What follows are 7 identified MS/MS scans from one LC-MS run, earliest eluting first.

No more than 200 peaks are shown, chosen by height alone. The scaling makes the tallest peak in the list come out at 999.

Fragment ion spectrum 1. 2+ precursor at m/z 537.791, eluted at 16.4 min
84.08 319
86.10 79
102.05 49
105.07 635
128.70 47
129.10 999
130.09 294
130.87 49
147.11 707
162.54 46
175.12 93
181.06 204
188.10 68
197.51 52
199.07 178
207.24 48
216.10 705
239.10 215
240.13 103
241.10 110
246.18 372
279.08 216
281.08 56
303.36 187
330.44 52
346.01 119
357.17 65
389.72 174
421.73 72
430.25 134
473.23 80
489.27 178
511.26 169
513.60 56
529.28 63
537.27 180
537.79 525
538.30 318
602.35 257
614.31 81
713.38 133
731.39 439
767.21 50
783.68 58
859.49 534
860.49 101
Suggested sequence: SQKEINEVK, probability 0.99
Mods: none | Formula: C45H79N13O17 | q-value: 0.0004 | Species: Mus musculus | Precursor neutral mass: 1073.567 Da | Stretches of unproven order: S1-Q2, N6-E7
Marked peaks:
84.08,imm. K-NH3
86.10,imm. L/I
102.05,imm. E
129.10,y1-H2O
130.09,y1-NH3
147.11,y1
188.10,a2
199.07,b2-NH3
216.10,b2
246.18,y2
357.17,EIN internal
421.73,y7-NH3++
430.25,y7++
473.23,b4
489.27,y4
529.28,parent-NH3++
537.79,parent++
538.30,parent++ isotope
602.35,y5
713.38,y6-H2O
731.39,y6
859.49,y7
860.49,y7 isotope

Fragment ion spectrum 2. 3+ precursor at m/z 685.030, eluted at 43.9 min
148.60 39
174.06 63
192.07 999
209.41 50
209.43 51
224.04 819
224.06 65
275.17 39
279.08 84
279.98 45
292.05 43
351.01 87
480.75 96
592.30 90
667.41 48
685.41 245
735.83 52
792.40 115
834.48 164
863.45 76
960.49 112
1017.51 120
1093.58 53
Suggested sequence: IRPLEGPAMAGPASITTDGAK, probability 0.90
Mods: none | Formula: C88H149N25O29S | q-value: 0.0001 | Species: Mus musculus | Precursor neutral mass: 2052.068 Da | Stretches of unproven order: I1-A8, M9-A10, S14-D18, G19-K21
Marked peaks:
275.17,y3
480.75,y10++
792.40,y8
834.48,b8
863.45,y9
960.49,y10
1017.51,y11
1093.58,b11

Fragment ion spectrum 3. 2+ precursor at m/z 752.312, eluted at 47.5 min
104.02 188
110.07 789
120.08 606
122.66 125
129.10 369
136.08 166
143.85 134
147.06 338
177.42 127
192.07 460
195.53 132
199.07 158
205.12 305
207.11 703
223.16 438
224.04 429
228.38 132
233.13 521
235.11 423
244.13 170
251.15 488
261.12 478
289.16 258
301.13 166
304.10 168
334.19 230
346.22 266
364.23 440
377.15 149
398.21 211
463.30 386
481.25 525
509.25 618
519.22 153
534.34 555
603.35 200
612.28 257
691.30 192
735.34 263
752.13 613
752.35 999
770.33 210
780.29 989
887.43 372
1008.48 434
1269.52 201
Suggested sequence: SFFDNISC[+71.0371]DDNR, probability 0.90
Mods: propionamide on C8 | Formula: C62H90N18O24S | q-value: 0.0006 | Species: Mus musculus | Precursor neutral mass: 1502.609 Da | Stretches of unproven order: S1-F2, F3-I6, S7-C8, N11-R12
Marked peaks:
120.08,imm. F
207.11,a2
235.11,b2
289.16,y2
377.15,FDN internal
519.22,y4
780.29,y6
1269.52,y10

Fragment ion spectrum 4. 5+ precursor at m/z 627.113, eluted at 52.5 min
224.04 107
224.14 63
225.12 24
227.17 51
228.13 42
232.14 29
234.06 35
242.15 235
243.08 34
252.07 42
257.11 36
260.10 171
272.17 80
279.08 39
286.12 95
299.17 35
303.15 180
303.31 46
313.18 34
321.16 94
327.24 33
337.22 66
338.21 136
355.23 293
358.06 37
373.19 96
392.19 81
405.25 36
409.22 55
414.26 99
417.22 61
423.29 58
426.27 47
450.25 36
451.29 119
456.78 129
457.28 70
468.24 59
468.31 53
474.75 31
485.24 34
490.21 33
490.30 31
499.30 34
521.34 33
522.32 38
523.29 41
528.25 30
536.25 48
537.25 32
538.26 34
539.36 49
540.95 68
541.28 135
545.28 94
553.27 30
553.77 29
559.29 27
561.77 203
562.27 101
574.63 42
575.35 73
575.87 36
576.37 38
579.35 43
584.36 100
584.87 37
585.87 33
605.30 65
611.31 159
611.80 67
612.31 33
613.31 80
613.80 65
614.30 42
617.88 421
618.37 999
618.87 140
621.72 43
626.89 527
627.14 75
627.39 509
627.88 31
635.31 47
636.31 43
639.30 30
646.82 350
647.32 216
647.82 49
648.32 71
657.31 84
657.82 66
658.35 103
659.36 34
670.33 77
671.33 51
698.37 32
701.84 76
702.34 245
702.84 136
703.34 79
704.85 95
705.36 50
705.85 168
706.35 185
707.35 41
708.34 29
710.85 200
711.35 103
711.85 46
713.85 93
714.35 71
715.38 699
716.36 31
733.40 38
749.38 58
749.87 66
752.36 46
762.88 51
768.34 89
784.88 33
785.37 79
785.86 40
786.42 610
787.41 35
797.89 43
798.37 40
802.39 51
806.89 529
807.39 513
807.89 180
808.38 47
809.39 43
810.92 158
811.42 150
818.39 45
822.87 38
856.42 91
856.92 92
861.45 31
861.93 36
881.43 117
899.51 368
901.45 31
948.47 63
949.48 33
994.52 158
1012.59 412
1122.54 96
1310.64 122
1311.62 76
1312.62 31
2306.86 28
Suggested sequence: C[+71.0371]KPVNTFVHESLADVQAVC[+71.0371]SQKNVAC[+71.0371]K, probability 0.99
Mods: propionamide on C1, propionamide on C19 and propionamide on C26 | Formula: C133H219N39O42S3 | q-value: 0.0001 | Species: Bos taurus | Precursor neutral mass: 3130.529 Da | Stretches of unproven order: C1-K2, P3-N5, T6-E10, N23-V24, C26-K27
Marked peaks:
286.12,b2-NH3
299.17,VQA internal
303.15,b2
321.16,y2
392.19,y3
474.75,y8++
538.26,b14+++
553.27,y9-NH3++
553.77,y9-NH3++ isotope
561.77,y9++
562.27,y9++ isotope
605.30,y5
611.31,y10++
611.80,y10++ isotope
612.31,y10++ 2nd isotope
613.31,b5
613.80,b10++
614.30,b10++ isotope
646.82,y11++
647.32,y11++ isotope
648.32,b11-H2O++
657.31,b11++
657.82,b11++ isotope
658.35,PVNTFV internal
701.84,y12-H2O++
702.34,y12-NH3++
702.84,y12-NH3++ isotope
703.34,y12-NH3++ 2nd isotope
704.85,b12-H2O++
705.36,b12-H2O++ isotope
710.85,y12++
711.35,y12++ isotope
711.85,y12++ 2nd isotope
713.85,b12++
714.35,b12++ isotope
716.36,y6-NH3
733.40,y6
749.38,b13++
749.87,b13++ isotope
797.89,b14-H2O++
798.37,b14-NH3++
806.89,b14++
807.39,b14++ isotope
807.89,b14++ 2nd isotope
856.42,b15++
856.92,b15++ isotope
861.45,y7
901.45,y16-NH3++
948.47,y8
949.48,y8 isotope
1122.54,y9

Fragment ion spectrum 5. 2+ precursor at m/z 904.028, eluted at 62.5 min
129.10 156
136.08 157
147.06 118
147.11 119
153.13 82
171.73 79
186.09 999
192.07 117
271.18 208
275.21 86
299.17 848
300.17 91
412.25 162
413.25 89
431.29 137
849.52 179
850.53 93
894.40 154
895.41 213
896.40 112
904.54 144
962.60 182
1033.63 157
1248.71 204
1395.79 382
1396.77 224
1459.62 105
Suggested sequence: ANIIFNTALGTIFGVKK, probability 0.99
Mods: none | Formula: C85H139N21O22 | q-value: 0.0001 | Species: Mus musculus | Precursor neutral mass: 1806.041 Da | Stretches of unproven order: A1-N2, N6-T7, G10-F13, G14-V15
Marked peaks:
129.10,y1-H2O
147.11,y1
186.09,b2
271.18,a3
275.21,y2
299.17,b3
300.17,b3 isotope
412.25,b4
413.25,b4 isotope
431.29,y4
849.52,y8
850.53,y8 isotope
962.60,y9
1033.63,y10
1248.71,y12
1395.79,y13

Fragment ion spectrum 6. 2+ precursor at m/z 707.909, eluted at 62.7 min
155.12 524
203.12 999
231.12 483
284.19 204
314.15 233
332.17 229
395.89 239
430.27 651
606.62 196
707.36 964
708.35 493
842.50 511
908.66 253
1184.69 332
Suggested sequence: VMTLQWLISPVK, probability 0.90
Mods: none | Formula: C67H111N15O16S | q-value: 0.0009 | Species: Mus musculus | Precursor neutral mass: 1413.803 Da | Stretches of unproven order: V1-M2, L4-Q5, W6-I8, S9-K12
Marked peaks:
203.12,a2
231.12,b2
314.15,b3-H2O
332.17,b3
430.27,y4
842.50,y7
1184.69,y10

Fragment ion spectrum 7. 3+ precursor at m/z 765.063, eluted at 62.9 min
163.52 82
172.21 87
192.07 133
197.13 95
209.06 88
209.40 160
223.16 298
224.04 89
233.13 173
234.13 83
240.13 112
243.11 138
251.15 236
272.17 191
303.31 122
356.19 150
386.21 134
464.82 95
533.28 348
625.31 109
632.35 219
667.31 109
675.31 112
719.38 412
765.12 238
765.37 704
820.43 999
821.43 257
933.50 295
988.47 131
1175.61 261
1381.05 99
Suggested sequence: QKEVQMNFLNQLTSVFNPR, probability 0.90
Mods: none | Formula: C101H161N29O30S | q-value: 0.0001 | Species: Mus musculus | Precursor neutral mass: 2292.167 Da | Stretches of unproven order: Q1-E3, V4-L9, N10-Q11, F16-N17, P18-R19
Marked peaks:
240.13,b2-NH3
243.11,NQ internal
272.17,y2
356.19,LNQ internal
386.21,b3
533.28,y4
632.35,y5
719.38,y6
820.43,y7
821.43,y7 isotope
933.50,y8
988.47,b8-NH3
1175.61,y10

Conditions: Sample origin: Mus musculus. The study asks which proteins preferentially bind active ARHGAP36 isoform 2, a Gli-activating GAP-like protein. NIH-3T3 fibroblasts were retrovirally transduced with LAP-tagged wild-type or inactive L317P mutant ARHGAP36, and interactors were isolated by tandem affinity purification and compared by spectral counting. Conditions of this sample: strain: NIH-3T3; material: fibroblast cells; treatment: retroviral transduction of ARHGAP36-LAP; time: 24 hours after transduction; medium: DMEM with 10% calf serum; extract: LAP tandem affinity purification (anti-GFP and S-protein beads), on-bead digest. The digest was prepared with trypsin.